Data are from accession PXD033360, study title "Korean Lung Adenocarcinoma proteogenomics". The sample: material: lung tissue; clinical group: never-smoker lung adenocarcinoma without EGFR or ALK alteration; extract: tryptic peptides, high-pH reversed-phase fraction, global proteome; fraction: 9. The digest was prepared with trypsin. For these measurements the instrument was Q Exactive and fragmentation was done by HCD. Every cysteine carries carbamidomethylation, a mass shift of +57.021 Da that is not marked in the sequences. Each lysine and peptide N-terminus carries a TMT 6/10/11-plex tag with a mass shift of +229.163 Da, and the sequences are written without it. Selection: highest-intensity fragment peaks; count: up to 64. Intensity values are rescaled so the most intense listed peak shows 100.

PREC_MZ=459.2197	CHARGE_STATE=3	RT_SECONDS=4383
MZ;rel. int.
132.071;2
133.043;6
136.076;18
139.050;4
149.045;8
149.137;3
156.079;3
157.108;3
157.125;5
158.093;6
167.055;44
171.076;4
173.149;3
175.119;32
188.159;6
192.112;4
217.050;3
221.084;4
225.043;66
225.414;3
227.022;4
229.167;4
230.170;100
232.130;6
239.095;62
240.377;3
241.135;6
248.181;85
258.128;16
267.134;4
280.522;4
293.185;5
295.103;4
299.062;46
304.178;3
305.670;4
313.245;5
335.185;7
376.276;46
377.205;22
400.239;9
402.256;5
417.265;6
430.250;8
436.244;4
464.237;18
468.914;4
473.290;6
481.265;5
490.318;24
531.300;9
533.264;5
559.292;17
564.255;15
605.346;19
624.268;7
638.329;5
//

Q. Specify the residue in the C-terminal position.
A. It is lysine (K).

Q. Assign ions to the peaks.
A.
230.170 → intact tag
376.276 → y1
490.318 → y2
377.205 → b1
605.346 → y3
464.237 → b2
400.239 → b2-CH4SO
624.268 → b3
473.290 → y2-NH3
133.043 → C(cam) immonium
436.244 → a2

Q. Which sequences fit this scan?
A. M[+15.9949]SCM[+15.9949]DNK
Confidence: almost certain

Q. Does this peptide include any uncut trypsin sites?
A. It has none.